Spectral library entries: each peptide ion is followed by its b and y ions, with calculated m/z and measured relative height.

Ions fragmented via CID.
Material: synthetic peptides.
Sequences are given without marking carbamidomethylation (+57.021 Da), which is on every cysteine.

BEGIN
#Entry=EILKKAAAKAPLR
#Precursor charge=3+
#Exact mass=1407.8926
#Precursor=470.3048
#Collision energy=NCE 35
# mass/charge, Rel. Int., Annotation
175.119, 80, y1+
193.132, 20, y3++
228.650, 40, y4++
242.660, 70, b4++
243.134, 120, b2+
288.203, 20, y2+
292.698, 140, y5++
328.216, 90, y6++
342.226, 50, b6++
356.218, 80, b3+
363.735, 80, y7++
385.256, 669, y3+
399.253, 220, y8++
413.263, 90, b8++
456.293, 809, y4+
463.301, 220, y9++
477.311, 60, b9++
484.313, 10, b4+
512.829, 150, b10++
527.348, 470, y10++
561.356, 20, b11++
583.890, 999, y11++
584.388, 909, y5+
612.408, 30, b5+
617.898, 120, b12++
640.432, 30, y12++
655.425, 80, y6+
683.445, 20, b6+
726.462, 30, y7+
754.482, 20, b7+
797.499, 40, y8+
825.519, 50, b8+
925.594, 20, y9+
END

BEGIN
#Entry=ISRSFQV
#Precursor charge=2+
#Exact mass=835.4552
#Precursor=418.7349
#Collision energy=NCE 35
# mass/charge, Rel. Int., Annotation
201.123, 50, b2+
246.145, 50, y2+
296.166, 20, b5++
318.677, 10, y5++
357.224, 50, b3+
360.195, 999, b6++
393.213, 20, y3+
444.257, 30, b4+
480.245, 10, y4+
591.325, 200, b5+
636.346, 90, y5+
719.383, 430, b6+
723.378, 110, y6+
END

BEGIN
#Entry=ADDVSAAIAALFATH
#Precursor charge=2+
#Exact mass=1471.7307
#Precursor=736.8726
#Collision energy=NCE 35
# mass/charge, Rel. Int., Annotation
257.124, 90, y2+
302.098, 100, b3+
328.162, 230, y3+
401.167, 90, b4+
457.758, 130, y9++
475.230, 979, y4+
488.199, 60, b5+
559.236, 160, b6+
588.314, 629, y5+
630.273, 290, b7+
659.351, 999, y6+
701.354, 40, y14++
743.357, 190, b8+
814.394, 639, b9+
843.472, 599, y8+
885.431, 569, b10+
914.509, 579, y9+
985.547, 250, y10+
998.515, 999, b11+
1072.579, 460, y11+
1145.584, 360, b12+
1171.647, 30, y12+
1216.621, 100, b13+
1317.668, 60, b14+
END

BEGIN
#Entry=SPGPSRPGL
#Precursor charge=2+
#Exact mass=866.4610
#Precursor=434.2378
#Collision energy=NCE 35
# mass/charge, Rel. Int., Annotation
185.092, 170, b2+
242.114, 110, b3+
286.176, 130, y3+
313.685, 190, y6++
342.195, 999, y7++
390.722, 749, y8++
426.198, 150, b5+
442.277, 30, y4+
529.309, 220, y5+
582.299, 70, b6+
626.362, 320, y6+
683.383, 549, y7+
780.436, 30, y8+
END

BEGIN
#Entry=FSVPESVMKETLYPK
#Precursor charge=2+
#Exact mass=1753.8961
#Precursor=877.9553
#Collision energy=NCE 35
# mass/charge, Rel. Int., Annotation
407.229, 80, y3+
598.323, 60, y10++
621.361, 40, y5+
662.844, 20, y11++
711.371, 999, y12++
746.372, 20, b7+
750.403, 60, y6+
756.376, 20, b13++
760.905, 140, y13++
804.903, 20, b14++
1009.539, 150, y8+
1108.607, 40, y9+
1134.550, 20, b10+
1195.639, 130, y10+
1235.598, 10, b11+
1324.682, 20, y11+
1348.682, 40, b12+
1421.734, 190, y12+
1511.745, 150, b13+
END

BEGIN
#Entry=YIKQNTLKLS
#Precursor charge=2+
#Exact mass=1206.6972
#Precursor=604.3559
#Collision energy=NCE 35
# mass/charge, Rel. Int., Annotation
219.134, 50, y2+
277.155, 90, b2+
347.229, 110, y3+
405.250, 80, b3+
460.313, 40, y4+
466.282, 270, y8++
495.293, 140, b8++
522.824, 60, y9++
533.308, 70, b4+
551.835, 999, b9++
561.361, 50, y5+
647.351, 30, b5+
675.404, 70, y6+
748.399, 40, b6+
803.462, 110, y7+
861.483, 280, b7+
931.557, 240, y8+
989.578, 140, b8+
END

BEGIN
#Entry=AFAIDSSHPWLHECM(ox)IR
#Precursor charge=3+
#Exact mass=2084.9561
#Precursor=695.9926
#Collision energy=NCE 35
# mass/charge, Rel. Int., Annotation
219.113, 90, b2+
288.203, 10, y2+
290.150, 170, b3+
403.234, 40, b4+
431.189, 30, y6++
435.238, 10, y3+
487.731, 30, y7++
518.261, 30, b5+
556.762, 20, b10++
580.771, 30, y8++
595.269, 50, y4+
605.293, 40, b6+
613.304, 20, b11++
629.297, 140, y9++
681.833, 50, b12++
724.312, 70, y5+
741.342, 100, y11++
746.354, 40, b13++
784.858, 220, y12++
829.384, 60, b8+
842.372, 929, y13++
861.371, 50, y6+
898.914, 500, y14++
899.887, 90, b15++
926.437, 30, b9+
934.433, 999, y15++
974.455, 30, y7+
1007.967, 30, y16++
1225.600, 20, b11+
1257.587, 30, y9+
END